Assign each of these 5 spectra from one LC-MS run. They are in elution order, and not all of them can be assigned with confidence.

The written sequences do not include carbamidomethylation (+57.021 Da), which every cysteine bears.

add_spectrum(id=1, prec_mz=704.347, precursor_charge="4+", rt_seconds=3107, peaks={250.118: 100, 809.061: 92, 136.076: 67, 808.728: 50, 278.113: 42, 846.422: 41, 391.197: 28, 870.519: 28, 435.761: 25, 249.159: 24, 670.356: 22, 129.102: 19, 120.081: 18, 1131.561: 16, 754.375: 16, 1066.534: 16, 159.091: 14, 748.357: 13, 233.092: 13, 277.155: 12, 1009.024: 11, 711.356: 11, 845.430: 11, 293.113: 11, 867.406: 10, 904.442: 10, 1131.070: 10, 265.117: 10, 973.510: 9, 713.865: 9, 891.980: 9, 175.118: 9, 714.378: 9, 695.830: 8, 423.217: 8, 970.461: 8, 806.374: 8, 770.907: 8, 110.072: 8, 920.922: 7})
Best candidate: NYIYEDAYDKLSPEN(deam)EPDLKKRI
How sure: fairly high
Elemental formula: C126H192N30O43
Order not fixed by the main ion series: N1-Y2, D9-L11, P13-I23
Interpreted peaks: 670.36 [y11²⁺], 713.87 [y12²⁺], 891.98 [y15²⁺], 973.51 [y16²⁺], 1009.02 [y17²⁺], 1066.53 [y18²⁺], 711.36 [y18³⁺], 1131.07 [y19²⁺], 754.38 [y19³⁺], 808.73 [y20³⁺], 846.42 [y21³⁺], 278.11 [b2], 391.20 [b3], 250.12 [a2], 265.12 [internal YE-CO], 293.11 [internal YE], 136.08 [imm. Y], 809.06 [y20³⁺ 13C]

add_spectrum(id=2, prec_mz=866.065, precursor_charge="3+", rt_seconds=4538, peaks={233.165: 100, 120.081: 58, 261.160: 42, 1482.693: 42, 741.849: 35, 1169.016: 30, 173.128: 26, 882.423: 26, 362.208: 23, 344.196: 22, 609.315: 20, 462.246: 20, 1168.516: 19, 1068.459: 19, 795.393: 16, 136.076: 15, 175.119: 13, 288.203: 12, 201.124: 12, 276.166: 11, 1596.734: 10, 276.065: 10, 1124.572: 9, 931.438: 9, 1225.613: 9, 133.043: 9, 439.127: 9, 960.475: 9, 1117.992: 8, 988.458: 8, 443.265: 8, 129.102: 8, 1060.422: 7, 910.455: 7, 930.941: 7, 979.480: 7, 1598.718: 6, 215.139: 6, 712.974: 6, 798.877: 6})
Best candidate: FITVCDYTN(deam)PCTKSWFWTRL
How sure: fairly high
Elemental formula: C120H170N28O33S2
Order not fixed by the main ion series: F1-I2, Y7-T8, N9-T18, R19-L20
Interpreted peaks: 288.20 [y2], 1596.73 [y12], 798.88 [y12²⁺], 930.94 [y14²⁺], 988.46 [y15²⁺], 1068.46 [y16²⁺], 1117.99 [y17²⁺], 1168.52 [y18²⁺], 261.16 [b2], 362.21 [b3], 344.20 [b3-H2O], 443.27 [b4-H2O], 233.17 [a2], 173.13 [internal TV-CO], 201.12 [internal TV], 215.14 [internal IT], 276.07 [internal CD], 439.13 [internal CDY], 120.08 [imm. F], 133.04 [imm. C(cam)], 136.08 [imm. Y], 931.44 [y14²⁺ 13C], 1169.02 [y18²⁺ 13C]

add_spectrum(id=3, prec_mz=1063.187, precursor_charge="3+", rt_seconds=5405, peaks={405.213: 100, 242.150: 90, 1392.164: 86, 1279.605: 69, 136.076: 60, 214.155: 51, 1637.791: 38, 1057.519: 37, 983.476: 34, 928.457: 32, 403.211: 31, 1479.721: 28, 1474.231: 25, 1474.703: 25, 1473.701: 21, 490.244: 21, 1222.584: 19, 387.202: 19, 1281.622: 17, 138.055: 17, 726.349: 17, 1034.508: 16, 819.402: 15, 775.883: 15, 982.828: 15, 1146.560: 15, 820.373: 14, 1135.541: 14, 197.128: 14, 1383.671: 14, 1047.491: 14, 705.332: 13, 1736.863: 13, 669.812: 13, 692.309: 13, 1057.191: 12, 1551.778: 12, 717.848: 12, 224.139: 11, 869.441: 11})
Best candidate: QLYPSCSFIQNLVSASLGSTSKNTSPMRN
How sure: fairly high
Elemental formula: C135H219N39O46S2
Order not fixed by the main ion series: Q1-L2, P4-L12, S16-L17, S21-N23, T24-N29
Interpreted peaks: 705.33 [y6], 1034.51 [y9], 1135.54 [y10], 1222.58 [y11], 1279.61 [y12], 1479.72 [y14], 775.88 [y15²⁺], 819.40 [y16²⁺], 1736.86 [y17], 1392.16 [y26²⁺], 928.46 [y26³⁺], 1473.70 [y27²⁺], 242.15 [b2], 405.21 [b3], 1637.79 [b14], 1383.67 [y26-NH3²⁺], 224.14 [b2-H2O], 387.20 [b3-H2O], 214.16 [a2], 1057.19 [p-H2O³⁺], 1057.52 [p-NH3³⁺], 692.31 [internal PSCSFI], 136.08 [imm. Y]

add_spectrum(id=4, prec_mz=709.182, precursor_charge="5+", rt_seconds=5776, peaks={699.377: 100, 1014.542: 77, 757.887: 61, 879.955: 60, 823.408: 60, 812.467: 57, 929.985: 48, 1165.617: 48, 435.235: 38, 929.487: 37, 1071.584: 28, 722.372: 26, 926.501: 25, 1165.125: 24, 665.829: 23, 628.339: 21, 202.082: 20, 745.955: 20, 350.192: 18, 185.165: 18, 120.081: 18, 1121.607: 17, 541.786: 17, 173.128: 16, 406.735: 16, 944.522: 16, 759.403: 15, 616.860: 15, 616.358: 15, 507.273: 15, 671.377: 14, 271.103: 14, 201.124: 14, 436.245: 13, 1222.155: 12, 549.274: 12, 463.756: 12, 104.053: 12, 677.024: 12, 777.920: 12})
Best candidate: LRETQAINSSLSTLGLVIMALSNKESHVPYRN
How sure: fairly high
Elemental formula: C153H257N45O49S
Order not fixed by the main ion series: L1-Q5, S10-L11, T13-L16, S22-V28, P29-N32
Interpreted peaks: 549.27 [y4], 665.83 [y11²⁺], 722.37 [y12²⁺], 757.89 [y13²⁺], 823.41 [y14²⁺], 879.96 [y15²⁺], 929.49 [y16²⁺], 1121.61 [y20²⁺], 1165.13 [y21²⁺], 628.34 [b5], 699.38 [b6], 350.19 [b6²⁺], 812.47 [b7], 406.74 [b7²⁺], 926.50 [b8], 463.76 [b8²⁺], 507.27 [b9²⁺], 541.79 [b10-H2O²⁺], 777.92 [b15-NH3²⁺], 173.13 [internal SL-CO], 201.12 [internal SL], 202.08 [internal NS], 104.05 [imm. M], 929.99 [y16²⁺ 13C], 1165.62 [y21²⁺ 13C]

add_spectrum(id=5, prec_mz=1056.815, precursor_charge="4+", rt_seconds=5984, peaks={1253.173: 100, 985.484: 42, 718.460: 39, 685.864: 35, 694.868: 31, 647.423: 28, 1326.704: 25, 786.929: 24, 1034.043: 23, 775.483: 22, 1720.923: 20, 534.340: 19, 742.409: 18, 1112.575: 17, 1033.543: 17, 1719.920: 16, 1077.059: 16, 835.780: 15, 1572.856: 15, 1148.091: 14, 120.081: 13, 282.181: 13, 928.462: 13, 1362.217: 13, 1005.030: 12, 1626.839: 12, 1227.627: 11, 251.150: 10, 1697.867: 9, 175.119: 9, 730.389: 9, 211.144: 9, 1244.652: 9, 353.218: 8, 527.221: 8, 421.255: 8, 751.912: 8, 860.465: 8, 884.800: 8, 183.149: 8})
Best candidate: HLVALLAGPWDQSLAFPLAASGPTLAGQTLKGPWNN(deam)LERL
How sure: low
Close rivals: HLVALLAGPWDQSLAFPLAASGPTLAGQTLKGPWN(deam)NLERL [very low]; HLVALLAGPWDQSLAFPLAASGPTLAGQ(deam)TLKGPWNNLERL [very low]
Interpreted peaks for the first candidate: 1227.63 [y10], 1626.84 [y14], 1697.87 [y15], 1005.03 [y18²⁺], 1033.54 [y19²⁺], 1077.06 [y20²⁺], 1112.58 [y21²⁺], 1148.09 [y22²⁺], 1253.17 [y24²⁺], 835.78 [y24³⁺], 1326.70 [y25²⁺], 884.80 [y25³⁺], 1362.22 [y26²⁺], 251.15 [b2], 421.26 [b4], 534.34 [b5], 647.42 [b6], 718.46 [b7], 775.48 [b8], 694.87 [b13²⁺], 1572.86 [b15], 786.93 [b15²⁺], 1719.92 [b16], 860.47 [b16²⁺], 928.46 [y7-NH3], 1244.65 [y24-NH3²⁺], 685.86 [b13-H2O²⁺], 742.41 [b14-H2O²⁺], 183.15 [internal PL-CO], 211.14 [internal PL], 282.18 [internal PLA], 353.22 [internal PLAA], 527.22 [internal PWDQ], 120.08 [imm. F], 1034.04 [y19²⁺ 13C], 1720.92 [b16 13C]

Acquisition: The sample was sourced from Homo sapiens. MS2 fragmentation method: HCD.